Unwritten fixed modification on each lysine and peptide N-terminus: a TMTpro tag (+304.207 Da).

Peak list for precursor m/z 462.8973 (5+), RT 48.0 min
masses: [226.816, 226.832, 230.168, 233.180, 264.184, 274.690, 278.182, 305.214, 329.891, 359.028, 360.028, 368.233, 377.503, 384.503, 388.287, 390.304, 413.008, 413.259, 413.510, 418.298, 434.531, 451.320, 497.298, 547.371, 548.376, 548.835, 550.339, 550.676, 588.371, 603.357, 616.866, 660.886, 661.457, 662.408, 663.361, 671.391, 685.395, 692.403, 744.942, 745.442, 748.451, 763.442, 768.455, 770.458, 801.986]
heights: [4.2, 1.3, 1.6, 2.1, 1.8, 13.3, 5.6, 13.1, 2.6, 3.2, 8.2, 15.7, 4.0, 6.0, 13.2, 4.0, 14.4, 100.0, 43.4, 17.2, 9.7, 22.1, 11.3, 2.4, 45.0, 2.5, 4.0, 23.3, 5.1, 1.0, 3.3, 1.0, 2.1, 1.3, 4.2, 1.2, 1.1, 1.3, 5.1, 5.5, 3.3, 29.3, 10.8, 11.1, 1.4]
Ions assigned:
- 274.690: y2^2
- 278.182: b2^2
- 305.214: intact tag
- 329.891: b3^3
- 368.233: b4^3
- 390.304: a1
- 418.298: b1
- 451.320: y1
- 548.376: y2
- 550.676: b6^3
- 588.371: b7^3
- 661.457: y3
- 662.408: y6^2
- 663.361: DKD internal
- 685.395: HKD internal
Likeliest peptide: IHKDKDIPK
Estimated confidence: 0.98
Mods: only the fixed ones; Calculated monoisotopic mass: 2309.4577 Da; Backbone bonds with an ion: 7 of 8; From protein: Acyl-coenzyme A dehydrogenase (Bd2174, Q6ML47); Location: 156-164; Organism: Bdellovibrio bacteriovorus; Observed mass: 2309.450 Da

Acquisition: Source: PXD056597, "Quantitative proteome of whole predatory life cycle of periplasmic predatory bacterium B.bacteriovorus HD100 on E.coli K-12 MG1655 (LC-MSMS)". Source organism: Bdellovibrio bacteriovorus HD100. Recorded for this sample: strain: HD100 and K-12 MG1655; material: cell pellet; genotype: wild type; medium: Ca/HEPES buffer. Enzyme used for proteolysis: trypsin. Run on Orbitrap Fusion Lumos.